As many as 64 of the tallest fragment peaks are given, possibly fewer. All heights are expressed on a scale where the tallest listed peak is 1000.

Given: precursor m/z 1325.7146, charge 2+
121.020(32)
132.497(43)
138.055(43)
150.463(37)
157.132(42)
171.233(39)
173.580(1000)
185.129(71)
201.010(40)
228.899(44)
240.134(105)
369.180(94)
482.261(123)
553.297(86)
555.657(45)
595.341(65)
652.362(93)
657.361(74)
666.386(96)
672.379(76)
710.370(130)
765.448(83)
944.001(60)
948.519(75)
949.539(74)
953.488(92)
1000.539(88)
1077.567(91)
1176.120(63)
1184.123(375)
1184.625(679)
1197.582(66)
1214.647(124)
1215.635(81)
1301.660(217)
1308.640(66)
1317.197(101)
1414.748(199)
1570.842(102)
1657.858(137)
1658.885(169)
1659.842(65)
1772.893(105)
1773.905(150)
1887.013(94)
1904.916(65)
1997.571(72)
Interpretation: ALVPAAELLDSGVISHELYQQLQR
ID confidence: 99%
Molecular formula: C118H192N32O37 | Explained intensity: 51% | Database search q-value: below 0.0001 | Source protein: Plectin (Plec, Q9QXS1) | Location: 3123-3146 | Measured neutral mass: 2649.415 Da
Peaks accounted for:
ion	m/z
a2	157.132
b2	185.129
PAA internal	240.134
PAAEL internal	482.261
b7	652.362
y5	672.379
b8	765.448
y7	948.519
y8	1077.567
y21++	1184.123
y21++ iso1	1184.625
y9-NH3	1197.582
y9	1214.647
y10	1301.660
p-NH3++	1317.197
y11	1414.748
y13	1570.842
y14	1657.858
y15	1772.893
y15 iso1	1773.905

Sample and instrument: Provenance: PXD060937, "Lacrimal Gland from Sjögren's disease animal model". Taxon: Mus musculus. Experimental condition: material: lacrimal gland; strain: BALB/c; health: healthy control; time: 38 weeks of age; extract: urea lysate, S-Trap tryptic digest. Digestion of the proteins employed trypsin. Recorded with HCD fragmentation (instrument: Orbitrap Fusion ETD).